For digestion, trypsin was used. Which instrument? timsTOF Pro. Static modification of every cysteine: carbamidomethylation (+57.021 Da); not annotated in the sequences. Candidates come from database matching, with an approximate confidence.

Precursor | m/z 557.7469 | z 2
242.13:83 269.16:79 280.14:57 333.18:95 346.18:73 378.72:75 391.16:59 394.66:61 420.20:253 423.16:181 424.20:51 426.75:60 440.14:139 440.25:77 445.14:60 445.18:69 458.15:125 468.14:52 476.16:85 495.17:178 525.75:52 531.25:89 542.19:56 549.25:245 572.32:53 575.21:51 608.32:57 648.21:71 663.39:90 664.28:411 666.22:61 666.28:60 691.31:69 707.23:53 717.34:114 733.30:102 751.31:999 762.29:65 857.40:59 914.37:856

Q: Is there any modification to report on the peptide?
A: Negative.

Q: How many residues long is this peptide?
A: Length: 10 residues.

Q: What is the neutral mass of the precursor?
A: Using (m/z − 1.00728) × 2, the mass is 1113.479 Da.

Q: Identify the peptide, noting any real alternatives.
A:
1) SLYSDESGEK	almost certain

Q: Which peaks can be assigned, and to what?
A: 333.18 (y3), 420.20 (y4), 549.25 (y5), 664.28 (y6), 751.31 (y7), 914.37 (y8), 733.30 (y7-H2O), 346.18 (b3-H2O), 495.17 (int. YSDE)